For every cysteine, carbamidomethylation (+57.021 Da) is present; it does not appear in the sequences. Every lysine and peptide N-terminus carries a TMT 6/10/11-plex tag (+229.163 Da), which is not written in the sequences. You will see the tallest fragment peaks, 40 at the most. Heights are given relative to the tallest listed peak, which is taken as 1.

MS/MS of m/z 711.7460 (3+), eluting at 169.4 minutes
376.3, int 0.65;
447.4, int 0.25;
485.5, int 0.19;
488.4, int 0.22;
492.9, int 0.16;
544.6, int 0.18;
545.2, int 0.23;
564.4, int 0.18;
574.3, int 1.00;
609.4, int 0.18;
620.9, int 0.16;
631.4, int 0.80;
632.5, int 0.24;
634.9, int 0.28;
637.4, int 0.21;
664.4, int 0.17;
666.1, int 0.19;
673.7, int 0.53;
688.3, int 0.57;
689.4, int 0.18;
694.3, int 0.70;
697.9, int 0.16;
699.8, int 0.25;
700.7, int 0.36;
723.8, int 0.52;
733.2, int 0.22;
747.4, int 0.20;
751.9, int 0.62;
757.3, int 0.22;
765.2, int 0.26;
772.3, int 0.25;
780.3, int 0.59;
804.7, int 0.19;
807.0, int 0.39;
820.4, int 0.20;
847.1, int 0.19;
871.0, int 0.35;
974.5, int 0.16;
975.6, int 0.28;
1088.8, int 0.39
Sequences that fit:
- YLLDQLLEEVGGPTK | 0.99
Modifications: only the fixed ones; Formula: C92[13C]8H163N19[15N]2O29; Precursor error: +1.3 ppm; Bonds covered: 9 of 14; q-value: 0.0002; Order taken from the database: L2-D4, Q5-L6, L7-E8, P13-T14
Labelled peaks: {"376.3": "y1", "488.4": "b2-H2O or b6(2+)", "574.3": "y3", "609.4": "b8(2+)", "631.4": "y4", "632.5": "y4 iso1", "673.7": "b9(2+)", "688.3": "y5", "689.4": "y5 iso1", "700.7": "y11(2+)", "723.8": "b10(2+)", "751.9": "b11(2+)", "780.3": "b12(2+)", "871.0": "y14(2+)", "975.6": "b6"}

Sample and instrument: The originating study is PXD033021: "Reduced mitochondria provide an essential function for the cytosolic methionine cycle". Sample source (organism): Paratrimastix pyriformis. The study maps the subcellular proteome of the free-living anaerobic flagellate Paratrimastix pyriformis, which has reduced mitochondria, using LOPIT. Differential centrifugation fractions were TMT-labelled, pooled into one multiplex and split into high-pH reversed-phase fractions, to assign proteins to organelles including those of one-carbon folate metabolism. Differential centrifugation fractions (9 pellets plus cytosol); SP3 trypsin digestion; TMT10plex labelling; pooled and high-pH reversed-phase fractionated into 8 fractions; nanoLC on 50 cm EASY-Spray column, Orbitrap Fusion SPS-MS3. Recorded for this sample: material: cells; tmt channels: differential centrifugation subcellular fractions (LOPIT). The proteins had been digested by trypsin. The peptide ions were fragmented by CID; the mass spectrometer was Orbitrap Fusion. Low-resolution MS/MS; allow 0.5 m/z on fragment masses.